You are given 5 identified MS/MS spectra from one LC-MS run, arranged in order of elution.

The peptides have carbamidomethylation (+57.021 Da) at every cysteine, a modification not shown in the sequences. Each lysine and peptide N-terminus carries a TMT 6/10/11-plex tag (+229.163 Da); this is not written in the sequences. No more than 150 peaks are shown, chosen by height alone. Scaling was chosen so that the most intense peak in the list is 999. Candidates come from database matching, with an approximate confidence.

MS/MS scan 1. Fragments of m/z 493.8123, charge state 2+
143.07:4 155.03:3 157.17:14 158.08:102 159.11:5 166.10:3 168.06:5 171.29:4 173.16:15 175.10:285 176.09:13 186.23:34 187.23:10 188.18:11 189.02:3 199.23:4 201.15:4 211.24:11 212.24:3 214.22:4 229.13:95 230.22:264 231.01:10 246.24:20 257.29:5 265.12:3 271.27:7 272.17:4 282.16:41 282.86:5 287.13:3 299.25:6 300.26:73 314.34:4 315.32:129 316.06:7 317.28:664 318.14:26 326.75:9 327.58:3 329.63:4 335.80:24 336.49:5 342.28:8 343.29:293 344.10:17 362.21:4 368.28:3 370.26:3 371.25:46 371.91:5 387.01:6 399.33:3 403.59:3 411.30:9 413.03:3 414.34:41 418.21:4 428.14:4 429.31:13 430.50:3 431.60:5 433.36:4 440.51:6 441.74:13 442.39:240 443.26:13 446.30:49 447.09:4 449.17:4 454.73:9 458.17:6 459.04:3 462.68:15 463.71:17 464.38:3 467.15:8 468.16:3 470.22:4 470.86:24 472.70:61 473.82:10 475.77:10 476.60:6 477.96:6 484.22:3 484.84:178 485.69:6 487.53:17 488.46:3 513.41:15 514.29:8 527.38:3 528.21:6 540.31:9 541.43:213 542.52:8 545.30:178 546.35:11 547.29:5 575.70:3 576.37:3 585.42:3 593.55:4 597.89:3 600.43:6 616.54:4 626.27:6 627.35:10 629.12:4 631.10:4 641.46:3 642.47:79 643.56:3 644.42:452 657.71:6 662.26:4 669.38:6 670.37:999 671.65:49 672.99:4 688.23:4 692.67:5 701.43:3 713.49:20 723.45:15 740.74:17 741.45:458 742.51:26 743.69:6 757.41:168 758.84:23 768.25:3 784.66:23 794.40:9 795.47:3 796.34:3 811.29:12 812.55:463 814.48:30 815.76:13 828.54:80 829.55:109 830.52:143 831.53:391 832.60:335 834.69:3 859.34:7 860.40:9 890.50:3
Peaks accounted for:
175.10: y1+
317.28: y3+
446.30: y4+
545.30: y5+
644.42: y6+
343.29: b1+
442.39: b2+
541.43: b3+
670.37: b4+
741.45: b5+
812.55: b6+
158.08: y1-NH3+
229.13: y2-NH3+
300.26: y3-NH3+
315.32: a1+
414.34: a2+
642.47: a4+
484.84: parent-H2O++
443.26: b2+ iso1
542.52: b3+ iso1
546.35: y5+ iso1
742.51: b5+ iso1
Candidates, best first: {"LVVEAAR": "high"}
Mods: only the fixed ones
Chemical formula: C41[13C]4H80N11[15N]O12
Calculated monoisotopic mass: 985.6123 Da
Protein: Ribosome production factor 1 (PAPYR_6219, A0ABQ8UI52)
Residues the ladder does not order: none

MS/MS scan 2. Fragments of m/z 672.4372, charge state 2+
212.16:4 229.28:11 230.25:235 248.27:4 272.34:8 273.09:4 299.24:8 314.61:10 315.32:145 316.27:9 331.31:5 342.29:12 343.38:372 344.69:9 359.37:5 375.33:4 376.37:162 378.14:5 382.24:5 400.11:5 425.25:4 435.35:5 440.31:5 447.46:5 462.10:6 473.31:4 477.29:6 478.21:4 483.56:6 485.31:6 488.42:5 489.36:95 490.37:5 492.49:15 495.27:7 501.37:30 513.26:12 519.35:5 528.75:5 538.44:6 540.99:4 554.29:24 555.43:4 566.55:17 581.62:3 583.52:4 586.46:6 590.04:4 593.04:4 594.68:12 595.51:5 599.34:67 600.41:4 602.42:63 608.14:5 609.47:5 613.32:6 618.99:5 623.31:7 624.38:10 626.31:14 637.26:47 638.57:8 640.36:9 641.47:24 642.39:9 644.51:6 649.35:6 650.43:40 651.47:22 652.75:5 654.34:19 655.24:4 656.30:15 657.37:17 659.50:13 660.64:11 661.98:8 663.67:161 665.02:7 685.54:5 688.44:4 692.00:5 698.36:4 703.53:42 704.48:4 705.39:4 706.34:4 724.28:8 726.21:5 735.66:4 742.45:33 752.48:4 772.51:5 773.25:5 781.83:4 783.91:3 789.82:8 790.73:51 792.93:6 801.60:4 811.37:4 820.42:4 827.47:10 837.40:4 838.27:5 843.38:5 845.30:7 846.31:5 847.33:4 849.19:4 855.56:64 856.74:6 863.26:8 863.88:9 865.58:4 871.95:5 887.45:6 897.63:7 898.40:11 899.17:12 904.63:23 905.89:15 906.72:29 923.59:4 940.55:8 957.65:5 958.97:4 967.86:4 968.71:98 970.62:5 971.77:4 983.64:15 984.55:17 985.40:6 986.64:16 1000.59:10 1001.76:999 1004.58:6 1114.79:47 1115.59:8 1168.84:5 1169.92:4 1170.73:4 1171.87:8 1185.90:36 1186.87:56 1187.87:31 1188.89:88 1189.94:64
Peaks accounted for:
376.37: y1+
489.36: y2+
602.42: y3+
703.53: y4+
790.73: y5+
904.63: y6+
1001.76: y7+
501.37: y7++
343.38: b1+
554.29: b3+
641.47: b4+
742.45: b5+
855.56: b6+
968.71: b7+
315.32: a1+
663.67: parent-H2O++
490.37: y2+ iso1
555.43: b3+ iso1
642.39: b4+ iso1
704.48: y4+ iso1
856.74: b6+ iso1
Candidates, best first: {"LPNSTLIK": "high"}
Mods: only the fixed ones
Chemical formula: C56[13C]8H112N12[15N]2O16
Calculated monoisotopic mass: 1342.8590 Da
Protein: S-adenosylmethionine synthase (PAPYR_3833, A0ABQ8UNS9)
Residues the ladder does not order: none

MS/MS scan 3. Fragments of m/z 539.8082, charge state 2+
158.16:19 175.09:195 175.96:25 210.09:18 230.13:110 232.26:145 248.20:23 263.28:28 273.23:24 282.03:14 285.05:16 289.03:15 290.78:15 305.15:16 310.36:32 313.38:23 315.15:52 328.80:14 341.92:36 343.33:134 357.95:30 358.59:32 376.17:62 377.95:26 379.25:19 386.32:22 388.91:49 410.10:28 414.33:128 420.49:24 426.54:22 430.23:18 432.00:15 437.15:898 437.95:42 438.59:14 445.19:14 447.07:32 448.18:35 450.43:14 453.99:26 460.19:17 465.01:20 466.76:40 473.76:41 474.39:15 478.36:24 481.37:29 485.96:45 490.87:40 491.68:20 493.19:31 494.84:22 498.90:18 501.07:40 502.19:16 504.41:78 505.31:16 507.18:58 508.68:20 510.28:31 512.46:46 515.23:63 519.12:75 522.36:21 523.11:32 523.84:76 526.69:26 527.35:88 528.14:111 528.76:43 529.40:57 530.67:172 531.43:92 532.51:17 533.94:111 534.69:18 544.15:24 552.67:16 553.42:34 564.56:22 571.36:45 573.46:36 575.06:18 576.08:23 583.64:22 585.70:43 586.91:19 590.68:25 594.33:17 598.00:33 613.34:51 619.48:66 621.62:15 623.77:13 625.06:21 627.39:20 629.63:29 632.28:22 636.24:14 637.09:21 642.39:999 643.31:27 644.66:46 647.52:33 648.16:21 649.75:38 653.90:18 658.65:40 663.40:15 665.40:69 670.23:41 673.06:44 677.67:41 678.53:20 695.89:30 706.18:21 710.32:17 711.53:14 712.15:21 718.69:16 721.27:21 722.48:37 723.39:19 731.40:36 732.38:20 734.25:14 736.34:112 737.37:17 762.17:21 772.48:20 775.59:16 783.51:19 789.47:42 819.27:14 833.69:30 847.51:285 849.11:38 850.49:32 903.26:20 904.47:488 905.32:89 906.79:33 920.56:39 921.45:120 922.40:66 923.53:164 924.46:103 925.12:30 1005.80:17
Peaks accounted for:
175.09: y1+
437.15: y3+
665.40: y5+
736.34: y6+
343.33: b1+
414.33: b2+
527.35: b3+
642.39: b4+
789.47: b5+
904.47: b6+
386.32: a2+
530.67: parent-H2O++
437.95: y3+ iso1
643.31: b4+ iso1
737.37: y6+ iso1
905.32: b6+ iso1
Candidates, best first: {"LAIDFDR": "high"}
Mods: only the fixed ones
Chemical formula: C46[13C]4H80N11[15N]O14
Calculated monoisotopic mass: 1077.6021 Da
Protein: E3 ubiquitin-protein ligase (PAPYR_3188, A0ABQ8UN07)
Residues the ladder does not order: none

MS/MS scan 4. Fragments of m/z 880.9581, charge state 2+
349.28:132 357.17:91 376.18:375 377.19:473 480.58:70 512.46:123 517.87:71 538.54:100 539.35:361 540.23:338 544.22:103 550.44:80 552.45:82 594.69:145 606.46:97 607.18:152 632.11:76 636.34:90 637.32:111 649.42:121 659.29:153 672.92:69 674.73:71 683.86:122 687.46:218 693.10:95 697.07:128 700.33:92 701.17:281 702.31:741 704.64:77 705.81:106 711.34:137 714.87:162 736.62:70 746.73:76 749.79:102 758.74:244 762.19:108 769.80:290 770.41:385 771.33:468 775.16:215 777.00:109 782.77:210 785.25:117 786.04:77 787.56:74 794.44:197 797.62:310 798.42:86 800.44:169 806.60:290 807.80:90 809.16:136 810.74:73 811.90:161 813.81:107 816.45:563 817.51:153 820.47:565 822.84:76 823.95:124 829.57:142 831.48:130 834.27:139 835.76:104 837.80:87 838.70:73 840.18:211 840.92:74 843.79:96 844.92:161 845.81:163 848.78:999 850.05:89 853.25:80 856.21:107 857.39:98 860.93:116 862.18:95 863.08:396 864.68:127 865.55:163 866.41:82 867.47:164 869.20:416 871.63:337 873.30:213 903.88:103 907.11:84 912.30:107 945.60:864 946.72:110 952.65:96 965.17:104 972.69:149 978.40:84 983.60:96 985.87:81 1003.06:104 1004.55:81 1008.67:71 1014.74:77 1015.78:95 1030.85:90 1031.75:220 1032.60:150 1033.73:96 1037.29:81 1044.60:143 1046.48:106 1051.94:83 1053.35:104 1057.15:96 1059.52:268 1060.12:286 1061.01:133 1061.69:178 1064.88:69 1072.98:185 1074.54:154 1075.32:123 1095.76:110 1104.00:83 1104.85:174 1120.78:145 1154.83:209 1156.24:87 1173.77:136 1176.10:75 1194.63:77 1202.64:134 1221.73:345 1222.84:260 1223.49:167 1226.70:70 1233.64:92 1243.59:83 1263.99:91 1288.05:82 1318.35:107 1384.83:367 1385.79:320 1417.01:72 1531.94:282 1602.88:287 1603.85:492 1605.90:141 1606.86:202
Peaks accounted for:
376.18: y1+
539.35: y2+
702.31: y3+
945.60: y5+
1074.54: y6+
1221.73: y7+
1384.83: y8+
693.10: y8++
377.19: b1+
687.46: b3+
816.45: b4+
1059.52: b6+
349.28: a1+
512.46: a2+
659.29: a3+
1194.63: a7+
871.63: parent-H2O++
817.51: b4+ iso1
946.72: y5+ iso1
1222.84: y7+ iso1
1385.79: y8+ iso1
Candidates, best first: {"FYFEGWYYK": "high"}
Mods: only the fixed ones
Chemical formula: C85[13C]8H119N13[15N]2O19
Calculated monoisotopic mass: 1759.9016 Da
Protein: protein-tyrosine-phosphatase (PAPYR_3754, A0ABQ8URQ5)
Residues the ladder does not order: G5-W6

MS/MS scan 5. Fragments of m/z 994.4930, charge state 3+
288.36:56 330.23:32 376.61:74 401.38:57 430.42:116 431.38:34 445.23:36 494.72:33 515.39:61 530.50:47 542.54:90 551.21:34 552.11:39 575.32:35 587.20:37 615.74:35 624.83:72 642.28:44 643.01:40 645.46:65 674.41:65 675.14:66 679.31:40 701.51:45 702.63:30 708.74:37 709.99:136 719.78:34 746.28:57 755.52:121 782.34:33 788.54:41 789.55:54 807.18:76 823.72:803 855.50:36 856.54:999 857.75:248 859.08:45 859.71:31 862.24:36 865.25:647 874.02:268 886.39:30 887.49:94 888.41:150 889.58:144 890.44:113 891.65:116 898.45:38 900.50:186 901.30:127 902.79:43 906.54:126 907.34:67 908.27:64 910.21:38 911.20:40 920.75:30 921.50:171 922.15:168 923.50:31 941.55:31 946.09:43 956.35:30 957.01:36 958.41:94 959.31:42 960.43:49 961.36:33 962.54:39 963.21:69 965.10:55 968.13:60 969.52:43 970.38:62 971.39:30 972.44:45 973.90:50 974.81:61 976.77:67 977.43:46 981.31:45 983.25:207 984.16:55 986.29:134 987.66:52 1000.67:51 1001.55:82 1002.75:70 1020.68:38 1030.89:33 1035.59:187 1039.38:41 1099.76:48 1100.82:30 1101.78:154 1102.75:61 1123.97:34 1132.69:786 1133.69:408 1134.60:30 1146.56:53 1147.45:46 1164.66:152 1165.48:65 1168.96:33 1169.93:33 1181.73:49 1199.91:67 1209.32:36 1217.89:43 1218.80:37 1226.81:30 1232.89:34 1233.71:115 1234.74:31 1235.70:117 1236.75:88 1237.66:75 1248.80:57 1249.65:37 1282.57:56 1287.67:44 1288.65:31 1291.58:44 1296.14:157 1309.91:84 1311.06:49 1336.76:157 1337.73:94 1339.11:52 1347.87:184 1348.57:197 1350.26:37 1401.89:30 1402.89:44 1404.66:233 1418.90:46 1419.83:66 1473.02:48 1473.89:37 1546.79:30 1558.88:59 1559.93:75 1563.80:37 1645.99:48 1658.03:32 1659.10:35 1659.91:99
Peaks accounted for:
288.36: y2+
401.38: y3+
530.50: y4+
645.46: y5+
906.54: y7+
1035.59: y8+
1164.66: y9+
1235.70: y10+
1336.76: y11+
1563.80: y13+
575.32: b3+
887.49: b6+
1101.78: b8+
1248.80: b9+
1347.87: b10+
1418.90: b11+
709.99: b11++
1645.99: b13+
823.72: b13++
874.02: b14++
1404.66: b23++
755.52: b5-H2O+
865.25: b14-H2O++
907.34: y7+ iso1
1102.75: b8+ iso1
1165.48: y9+ iso1
1236.75: y10+ iso1
1249.65: b9+ iso1
1337.73: y11+ iso1
Candidates, best first: {"SEEPTNTLFVANLTAEECTDEILR": "fairly high"}
Mods: only the fixed ones
Chemical formula: C124[13C]4H206N31[15N]O47S
Calculated monoisotopic mass: 2980.4538 Da
Protein: methionine--tRNA ligase (PAPYR_783, A0ABQ8UUG6)
Residues the ladder does not order: S1-E3, P4-N6, T7-L8, N12-L13, C18-T19

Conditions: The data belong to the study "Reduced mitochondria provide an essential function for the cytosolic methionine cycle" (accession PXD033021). Sample origin: Paratrimastix pyriformis. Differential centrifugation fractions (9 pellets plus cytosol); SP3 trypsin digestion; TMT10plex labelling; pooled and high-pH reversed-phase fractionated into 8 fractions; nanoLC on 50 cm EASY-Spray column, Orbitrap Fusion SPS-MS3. Recorded for this sample: material: cells; tmt channels: differential centrifugation subcellular fractions (LOPIT). Proteins were proteolysed with trypsin. Which instrument and fragmentation? Orbitrap Fusion and CID. Fragment m/z values are accurate only to about 0.5.